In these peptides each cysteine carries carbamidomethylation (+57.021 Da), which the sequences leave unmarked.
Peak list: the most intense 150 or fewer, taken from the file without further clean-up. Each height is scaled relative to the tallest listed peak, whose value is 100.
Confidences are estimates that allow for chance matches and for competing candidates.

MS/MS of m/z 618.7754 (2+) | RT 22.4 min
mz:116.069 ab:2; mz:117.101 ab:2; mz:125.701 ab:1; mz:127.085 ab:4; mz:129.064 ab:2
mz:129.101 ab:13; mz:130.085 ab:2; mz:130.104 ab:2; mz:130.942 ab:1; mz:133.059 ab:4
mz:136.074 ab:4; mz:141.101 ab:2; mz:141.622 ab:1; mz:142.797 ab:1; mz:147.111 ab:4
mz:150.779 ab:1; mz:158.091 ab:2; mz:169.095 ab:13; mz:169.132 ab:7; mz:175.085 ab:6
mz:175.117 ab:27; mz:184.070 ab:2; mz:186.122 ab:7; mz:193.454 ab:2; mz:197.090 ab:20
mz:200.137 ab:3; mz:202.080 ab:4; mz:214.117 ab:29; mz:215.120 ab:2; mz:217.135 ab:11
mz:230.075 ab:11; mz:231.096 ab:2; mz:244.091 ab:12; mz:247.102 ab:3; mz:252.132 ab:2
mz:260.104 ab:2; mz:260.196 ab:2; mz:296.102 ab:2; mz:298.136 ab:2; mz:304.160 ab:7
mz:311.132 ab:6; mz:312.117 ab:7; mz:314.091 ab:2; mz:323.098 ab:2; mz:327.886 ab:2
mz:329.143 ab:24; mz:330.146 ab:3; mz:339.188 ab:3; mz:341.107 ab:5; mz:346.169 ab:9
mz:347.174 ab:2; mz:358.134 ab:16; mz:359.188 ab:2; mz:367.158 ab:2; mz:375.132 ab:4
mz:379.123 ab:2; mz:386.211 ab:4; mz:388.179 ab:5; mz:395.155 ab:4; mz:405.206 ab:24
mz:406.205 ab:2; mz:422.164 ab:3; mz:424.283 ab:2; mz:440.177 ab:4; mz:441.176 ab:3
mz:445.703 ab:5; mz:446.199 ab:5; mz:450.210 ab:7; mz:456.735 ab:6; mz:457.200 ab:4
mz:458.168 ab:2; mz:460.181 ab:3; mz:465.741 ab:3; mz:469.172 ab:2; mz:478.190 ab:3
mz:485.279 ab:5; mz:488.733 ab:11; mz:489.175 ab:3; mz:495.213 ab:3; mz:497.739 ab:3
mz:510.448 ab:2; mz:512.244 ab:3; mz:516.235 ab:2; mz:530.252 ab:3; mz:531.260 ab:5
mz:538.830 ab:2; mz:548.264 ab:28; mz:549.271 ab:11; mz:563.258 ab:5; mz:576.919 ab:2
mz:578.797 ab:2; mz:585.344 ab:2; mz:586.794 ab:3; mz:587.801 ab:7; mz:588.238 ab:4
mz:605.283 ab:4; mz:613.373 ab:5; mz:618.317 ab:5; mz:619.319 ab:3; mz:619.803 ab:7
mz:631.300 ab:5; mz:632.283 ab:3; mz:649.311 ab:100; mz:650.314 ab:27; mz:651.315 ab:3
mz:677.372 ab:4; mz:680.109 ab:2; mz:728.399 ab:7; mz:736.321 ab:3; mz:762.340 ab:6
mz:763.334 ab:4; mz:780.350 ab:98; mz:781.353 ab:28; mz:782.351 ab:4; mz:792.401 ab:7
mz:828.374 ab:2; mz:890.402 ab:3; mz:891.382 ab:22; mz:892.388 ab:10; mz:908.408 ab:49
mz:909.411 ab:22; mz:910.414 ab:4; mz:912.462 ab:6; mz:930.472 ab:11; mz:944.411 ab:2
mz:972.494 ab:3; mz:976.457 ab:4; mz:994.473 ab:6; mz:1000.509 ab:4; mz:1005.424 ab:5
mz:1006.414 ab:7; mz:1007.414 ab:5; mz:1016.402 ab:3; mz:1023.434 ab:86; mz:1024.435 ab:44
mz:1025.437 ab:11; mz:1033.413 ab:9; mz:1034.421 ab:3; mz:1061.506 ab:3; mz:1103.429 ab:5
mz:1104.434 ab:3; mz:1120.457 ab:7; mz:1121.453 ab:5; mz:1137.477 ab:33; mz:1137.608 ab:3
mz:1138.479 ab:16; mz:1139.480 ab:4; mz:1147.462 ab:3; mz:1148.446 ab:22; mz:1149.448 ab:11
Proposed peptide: VNDQMTE(+14.02)TER - 90%
Modified residues: methylation on E7 | Calculated mass: 1235.5452 Da | Precursor error: -7.2 ppm | Explained intensity: 70% | Protein match: Dipeptidyl-peptidase (Fjoh_0416, A5FMW8) | Residues: 138-147 | Taxon: Flavobacterium johnsoniae
Identified fragments:
y(1)-NH3	158.091
y(1)	175.117
a(2)	186.122
b(2)-NH3	197.090
internal-ND-CO	202.080
b(2)	214.117
b(2)+i	215.120
internal-ND	230.075
internal-TE	231.096
internal-DQ	244.091
internal-QM	260.104
y(2)	304.160
b(3)-H2O	311.132
b(3)-NH3	312.117
b(3)	329.143
b(3)+i	330.146
internal-NDQ	358.134
internal-DQM	375.132
y(3)-NH3	388.179
y(3)	405.206
b(4)-NH3	440.177
y(7)-H2O(2+)	445.703
y(7)-NH3(2+)	446.199
b(4)	457.200
internal-NDQM	489.175
y(4)-H2O	530.252
y(4)	548.264
y(4)+i	549.271
b(5)	588.238
y(5)-H2O	631.300
y(5)-NH3	632.283
y(5)	649.311
y(5)+i	650.314
y(5)+2i	651.315
y(6)-H2O	762.340
y(6)	780.350
y(6)+i	781.353
y(6)+2i	782.351
y(7)-H2O	890.402
y(7)-NH3	891.382
y(7)-NH3+i	892.388
y(7)	908.408
y(7)+i	909.411
y(7)+2i	910.414
y(8)-H2O	1005.424
y(8)-NH3	1006.414
y(8)-NH3+i	1007.414
y(8)	1023.434
y(8)+i	1024.435
y(8)+2i	1025.437
y(9)-NH3	1120.457
y(9)-NH3+i	1121.453
y(9)	1137.477
y(9)+i	1138.479
y(9)+2i	1139.480

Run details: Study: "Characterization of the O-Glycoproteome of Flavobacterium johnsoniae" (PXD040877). The sample under study is from Flavobacterium johnsoniae UW101. Recorded for this sample: strain: UW101; material: soluble fraction; extract: SDS-PAGE gel bands, trypsin digest. For digestion, trypsin was used. Note that the instrument was Orbitrap Fusion Lumos.